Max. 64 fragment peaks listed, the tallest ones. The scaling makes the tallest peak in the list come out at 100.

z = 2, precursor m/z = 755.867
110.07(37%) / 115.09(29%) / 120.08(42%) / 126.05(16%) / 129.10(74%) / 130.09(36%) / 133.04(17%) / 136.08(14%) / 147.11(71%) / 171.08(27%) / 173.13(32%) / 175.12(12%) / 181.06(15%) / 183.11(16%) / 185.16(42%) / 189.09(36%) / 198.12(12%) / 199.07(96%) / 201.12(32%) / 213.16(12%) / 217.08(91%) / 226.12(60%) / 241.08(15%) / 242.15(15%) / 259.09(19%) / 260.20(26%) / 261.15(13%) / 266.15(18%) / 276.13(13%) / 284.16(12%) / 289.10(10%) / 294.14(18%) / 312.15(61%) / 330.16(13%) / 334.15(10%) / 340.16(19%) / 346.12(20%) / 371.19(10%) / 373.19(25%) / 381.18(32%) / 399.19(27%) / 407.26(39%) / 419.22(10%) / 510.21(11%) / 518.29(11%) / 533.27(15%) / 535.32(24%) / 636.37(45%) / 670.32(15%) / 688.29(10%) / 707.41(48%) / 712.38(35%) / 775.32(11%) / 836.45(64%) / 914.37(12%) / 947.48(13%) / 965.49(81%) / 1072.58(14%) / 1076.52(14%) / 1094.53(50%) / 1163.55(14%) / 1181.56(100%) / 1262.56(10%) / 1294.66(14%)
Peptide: ESLSEEEATQFLK (confidence 0.50); alternatively ESLSEEEATQFIK (confidence 0.50)
Fragment matches under the best match:
  120.08 Imm-F
  129.10 y1-H2O
  130.09 y1-NH3
  147.11 y1
  173.13 int(SL-CO)
  183.11 int(SL-H2O)
  189.09 a2
  199.07 b2-H2O
  201.12 int(SL)
  217.08 b2
  241.08 int(EE-H2O)
  259.09 int(EE)
  260.20 y2
  276.13 int(QF)
  312.15 b3-H2O
  330.16 b3
  346.12 int(SEE)
  399.19 b4-H2O
  407.26 y3
  518.29 y4-NH3
  535.32 y4
  636.37 y5
  707.41 y6
  836.45 y7
  947.48 y8-H2O
  965.49 y8
  1076.52 y9-H2O
  1094.53 y9
  1163.55 y10-H2O
  1181.56 y10
  1294.66 y11
Likely interfering peptide: VIPQFMC(+57.02)QGGDFTNHNGTGGK, charge 3, m/z 755.68; its peaks: b2 213.16, y3 261.15, y5 419.22, y6 533.27, y7 670.32

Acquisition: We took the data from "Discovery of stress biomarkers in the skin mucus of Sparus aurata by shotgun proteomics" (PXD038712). The biological source of the sample is Sparus aurata. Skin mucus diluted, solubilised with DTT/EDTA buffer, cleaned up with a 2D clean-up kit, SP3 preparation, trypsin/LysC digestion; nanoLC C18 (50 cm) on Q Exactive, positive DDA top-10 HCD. Conditions of this sample: material: skin mucus; treatment: repeated net-handling. The proteins had been digested by trypsin. Tandem mass spectra were obtained on Q Exactive.